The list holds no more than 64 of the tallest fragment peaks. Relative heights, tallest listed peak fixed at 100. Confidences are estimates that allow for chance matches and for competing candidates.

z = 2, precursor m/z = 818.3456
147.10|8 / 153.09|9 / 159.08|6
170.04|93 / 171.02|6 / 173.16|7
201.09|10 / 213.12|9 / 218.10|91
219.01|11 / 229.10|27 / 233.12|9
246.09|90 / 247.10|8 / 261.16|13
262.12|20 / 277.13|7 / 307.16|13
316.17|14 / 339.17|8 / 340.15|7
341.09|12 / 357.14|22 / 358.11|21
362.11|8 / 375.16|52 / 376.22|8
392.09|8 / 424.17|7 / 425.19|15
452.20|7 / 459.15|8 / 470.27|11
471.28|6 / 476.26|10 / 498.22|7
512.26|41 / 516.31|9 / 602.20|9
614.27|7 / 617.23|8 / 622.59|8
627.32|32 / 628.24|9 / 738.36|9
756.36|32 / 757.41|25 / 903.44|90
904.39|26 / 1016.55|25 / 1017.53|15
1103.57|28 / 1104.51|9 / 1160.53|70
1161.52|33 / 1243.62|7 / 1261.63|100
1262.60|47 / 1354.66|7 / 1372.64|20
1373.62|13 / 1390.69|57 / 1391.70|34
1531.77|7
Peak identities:
y1 +K: 147.10
y2 +D: 262.12
y3 +Y: 425.19
y4 +S: 512.26
y5 +D: 627.32
y6 +E: 756.36
y7 +F: 903.44
y7 2+: 452.20
y8 +I: 1016.55
y9 +S: 1103.57
y10 +G: 1160.53
y11 +T: 1261.63
y12 +E: 1390.69
b2 +NM: 246.09
b3 +E: 375.16
b4 +T: 476.26
y6-H2O: 738.36
y11-H2O: 1243.62
y12-H2O: 1372.64
b2-NH3: 229.10
b3-H2O: 357.14
b4-NH3: 459.15
b5-NH3: 516.31
b6-H2O: 602.20
a2: 218.10
b3 iso1: 376.22
y5 iso1: 628.24
y7 iso1: 904.39
y8 iso1: 1017.53
y9 iso1: 1104.51
y10 iso1: 1161.52
y11 iso1: 1262.60
y12 iso1: 1391.70
Candidate peptides:
1. NMETGSIFEDSYDK 99%
Chemical formula: C69H102N16O28S
Share of listed intensity explained: 73%
Backbone bonds with an ion: 12 of 13
Protein match: FAD-dependent pyridine nucleotide-disulphide oxidoreductase (Ccel_2483, B8I646)
Protein positions: 93-106
Protein's organism: Ruminiclostridium cellulolyticum

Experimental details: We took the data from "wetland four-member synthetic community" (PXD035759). Conditions of this sample: organism: Ruminiclostridium cellulolyticum + Desulfovibrio vulgaris + Methanospirillum hungatei + Methanosaeta concilii; strain: H10 + Hildenborough + JF-1 + GP6; material: cells (quad-culture cell pellet); medium: modified VM medium with 10 g/L cellulose. The peptides result from digestion with trypsin. Which instrument and fragmentation? LTQ Orbitrap Elite and HCD. Fragment tolerance: 0.5 m/z.